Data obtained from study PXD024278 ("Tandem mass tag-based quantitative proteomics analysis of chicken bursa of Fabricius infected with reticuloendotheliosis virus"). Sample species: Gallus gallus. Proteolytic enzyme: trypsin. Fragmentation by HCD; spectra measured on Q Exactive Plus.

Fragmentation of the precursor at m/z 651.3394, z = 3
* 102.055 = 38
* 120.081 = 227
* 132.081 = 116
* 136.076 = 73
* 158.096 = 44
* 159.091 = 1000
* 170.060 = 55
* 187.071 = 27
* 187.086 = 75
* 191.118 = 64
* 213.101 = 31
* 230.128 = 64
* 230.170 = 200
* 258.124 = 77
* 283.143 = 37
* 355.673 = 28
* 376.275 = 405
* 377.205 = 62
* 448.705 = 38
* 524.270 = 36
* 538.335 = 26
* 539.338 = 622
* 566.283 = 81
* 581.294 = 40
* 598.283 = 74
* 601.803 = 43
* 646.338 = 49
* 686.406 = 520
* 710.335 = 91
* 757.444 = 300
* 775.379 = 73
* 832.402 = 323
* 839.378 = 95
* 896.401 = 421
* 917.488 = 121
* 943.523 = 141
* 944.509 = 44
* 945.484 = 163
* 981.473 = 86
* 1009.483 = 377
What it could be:
1) (tmt)-M(ox)FGEEGIWAFYK(tmt), 0.99
PTMs: a TMT 6/10/11-plex tag on the N-terminus, oxidation on M1 and a TMT 6/10/11-plex tag on K12 | Elemental formula: C88[13C]8H136N16[15N]2O23S | Bond coverage: 11 of 11 | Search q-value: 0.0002 | Stretches of unproven order: none
Peak assignments: 159.091 W immonium, 539.338 y2, 686.406 y3, 896.401 b6, 376.275 y1, 1009.483 b7, 832.402 b6-CH4SO, 757.444 y4, 120.081 F immonium, 230.170 tag ion, 945.484 b7-CH4SO, 943.523 y5, 839.378 b5, 710.335 b4, 258.124 WA internal, 136.076 Y immonium, 775.379 b5-CH4SO, 230.128 WA-CO internal, 377.205 b1, 646.338 b4-CH4SO, 581.294 b3, 102.055 E immonium, 524.270 b2, 187.071 GE internal